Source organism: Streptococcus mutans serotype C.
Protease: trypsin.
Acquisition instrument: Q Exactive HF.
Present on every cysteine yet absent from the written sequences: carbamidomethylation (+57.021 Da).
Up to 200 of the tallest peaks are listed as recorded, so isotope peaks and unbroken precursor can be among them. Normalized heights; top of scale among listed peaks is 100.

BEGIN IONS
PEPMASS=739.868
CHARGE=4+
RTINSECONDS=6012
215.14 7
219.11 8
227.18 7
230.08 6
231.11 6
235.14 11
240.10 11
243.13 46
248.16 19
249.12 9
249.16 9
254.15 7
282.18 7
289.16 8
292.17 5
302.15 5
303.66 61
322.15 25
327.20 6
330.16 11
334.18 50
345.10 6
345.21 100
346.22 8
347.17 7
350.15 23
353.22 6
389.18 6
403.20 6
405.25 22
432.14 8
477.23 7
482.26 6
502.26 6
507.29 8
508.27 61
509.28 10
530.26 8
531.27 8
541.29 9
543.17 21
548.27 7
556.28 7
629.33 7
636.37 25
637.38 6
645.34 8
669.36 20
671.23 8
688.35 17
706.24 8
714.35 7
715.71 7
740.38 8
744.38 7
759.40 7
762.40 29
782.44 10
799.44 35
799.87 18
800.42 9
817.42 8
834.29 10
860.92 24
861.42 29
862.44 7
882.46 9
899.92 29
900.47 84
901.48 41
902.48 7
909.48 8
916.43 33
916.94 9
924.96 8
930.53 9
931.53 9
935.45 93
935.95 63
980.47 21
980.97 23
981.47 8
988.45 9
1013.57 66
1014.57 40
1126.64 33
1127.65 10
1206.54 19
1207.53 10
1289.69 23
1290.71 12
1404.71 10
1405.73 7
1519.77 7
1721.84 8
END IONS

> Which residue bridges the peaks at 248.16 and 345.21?
The gap equals 97.05 and corresponds to proline (P), which has a residue mass of 97.05.

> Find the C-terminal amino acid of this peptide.
The residue is lysine (K).

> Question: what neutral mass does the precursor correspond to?
2955.443 Da, i.e. (m/z − 1.00728) × 4.

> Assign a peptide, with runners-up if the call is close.
LGYVSLEFAQQSNDDYLLTYKYPTK
Match confidence: 99%

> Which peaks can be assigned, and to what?
248.16 = y2 | 345.21 = y3 | 508.27 = y4 | 636.37 = y5 | 799.44 = y6 | 900.47 = y7 | 1013.57 = y8 | 507.29 = y8^2 | 1126.64 = y9 | 1289.69 = y10 | 1519.77 = y12 | 817.42 = y13^2 | 860.92 = y14^2 | 924.96 = y15^2 | 334.18 = b3 | 762.40 = b7 | 909.48 = b8 | 327.20 = y3-H2O | 882.46 = y7-H2O | 916.43 = y15-NH3^2 | 980.47 = y16-NH3^2 | 502.26 = b5-H2O | 744.38 = b7-H2O | 215.14 = internal LT | 219.11 = internal FA | 227.18 = internal LL | 230.08 = internal ND | 243.13 = internal LE | 292.17 = internal YK | 330.16 = internal SLE | 345.10 = internal NDD | 347.17 = internal FAQ | 432.14 = internal SNDD | 346.22 = y3 isotope | 509.28 = y4 isotope | 637.38 = y5 isotope | 861.42 = y14^2 isotope | 916.94 = y15-NH3^2 isotope | 980.97 = y16-NH3^2 isotope | 981.47 = y16-NH3^2 2nd isotope | 1014.57 = y8 isotope | 1127.65 = y9 isotope | 1290.71 = y10 isotope

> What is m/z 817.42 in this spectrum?
m/z 817.42 is due to y13^2, that is, the last 13 residues (NDDYLLTYKYPTK), charge 2+.

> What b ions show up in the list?
b3, b7 and b8.

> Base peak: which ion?
Identity of m/z 345.21: y3 - the last 3 residues (PTK), charge 1+.

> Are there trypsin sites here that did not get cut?
Count: 1. Location: after K21.